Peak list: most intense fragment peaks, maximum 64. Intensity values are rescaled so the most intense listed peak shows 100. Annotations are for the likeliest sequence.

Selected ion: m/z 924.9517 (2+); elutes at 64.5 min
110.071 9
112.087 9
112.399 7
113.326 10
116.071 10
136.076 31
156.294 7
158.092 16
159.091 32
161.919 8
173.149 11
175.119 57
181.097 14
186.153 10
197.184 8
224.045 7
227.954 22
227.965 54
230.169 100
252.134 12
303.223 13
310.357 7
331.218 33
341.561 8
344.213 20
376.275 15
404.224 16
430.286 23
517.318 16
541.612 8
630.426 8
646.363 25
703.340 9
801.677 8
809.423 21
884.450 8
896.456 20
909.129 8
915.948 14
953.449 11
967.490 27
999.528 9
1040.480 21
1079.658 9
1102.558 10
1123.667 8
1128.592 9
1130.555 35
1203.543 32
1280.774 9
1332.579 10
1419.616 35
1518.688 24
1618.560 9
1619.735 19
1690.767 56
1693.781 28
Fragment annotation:
ion	m/z
y1 +R	175.12
y3 +QT	404.22
y7	953.45
y8 +S	1040.48
y9 +Y	1203.54
y10 +E	1332.58
y11 +S	1419.62
y12 +V	1518.69
b1 +[TMT6plex]-T	331.22
b2 +V	430.29
b3 +S	517.32
b4 +E	646.36
b5 +Y	809.42
b6 +S	896.46
b7 +A	967.49
b8 +Y	1130.56
y1-NH3	158.09
a1	303.22
a8	1102.56
precursor-H2O++	915.95
immonium R-NH3	112.09
immonium Y	136.08
immonium W	159.09
tag ion	230.17
Top candidate: [TMT6plex]-TVSEYSAYWEQTR (0.99)
Modifications: a TMT 6/10/11-plex tag on the N-terminus; Error: -0.2 ppm; Intensity explained: 59%; Cleavages seen: 10 of 12; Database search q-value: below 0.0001

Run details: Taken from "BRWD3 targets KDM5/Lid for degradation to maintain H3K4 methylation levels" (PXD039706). The biological material was derived from Drosophila melanogaster. Sample conditions: material: embryos; time: 18-24 h after egg laying; extract: anti-HA immunoprecipitation; mixed conditions: BRWD3-HA IP and Oregon-R control IP, 3 replicates each. Protein digestion was performed with trypsin. MS/MS on Orbitrap Fusion, fragmentation by HCD.